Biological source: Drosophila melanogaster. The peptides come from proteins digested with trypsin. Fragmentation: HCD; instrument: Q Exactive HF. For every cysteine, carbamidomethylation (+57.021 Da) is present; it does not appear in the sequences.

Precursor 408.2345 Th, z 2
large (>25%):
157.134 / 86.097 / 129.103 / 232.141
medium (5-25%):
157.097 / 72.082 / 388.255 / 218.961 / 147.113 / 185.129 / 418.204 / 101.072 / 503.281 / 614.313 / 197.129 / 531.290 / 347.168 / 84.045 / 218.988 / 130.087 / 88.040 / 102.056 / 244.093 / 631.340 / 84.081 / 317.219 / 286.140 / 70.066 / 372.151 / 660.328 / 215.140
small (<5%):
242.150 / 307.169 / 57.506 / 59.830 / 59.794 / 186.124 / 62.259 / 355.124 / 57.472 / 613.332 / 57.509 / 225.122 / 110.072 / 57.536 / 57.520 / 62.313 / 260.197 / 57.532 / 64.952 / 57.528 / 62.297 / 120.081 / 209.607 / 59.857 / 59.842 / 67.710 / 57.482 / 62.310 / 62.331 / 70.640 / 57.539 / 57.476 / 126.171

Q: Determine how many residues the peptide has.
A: 8 residues in total.

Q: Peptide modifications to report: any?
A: No modification to report.

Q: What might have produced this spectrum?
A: ALQDAGIK, probability 99%

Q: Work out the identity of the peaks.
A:
immonium Q-NH3 84.05
immonium K-NH3 84.08
immonium L/I 86.10
immonium D 88.04
immonium Q 101.07
y1-H2O 129.10
y1-NH3 130.09
y1 147.11
a2 157.13
b2 185.13
int. LQ 242.15
int. QD 244.09
y2 260.20
y6-H2O^2+ 307.17
y3 317.22
int. QDAG 372.15
y4 388.26
y5 503.28
y6-H2O 613.33
y6-NH3 614.31
y6 631.34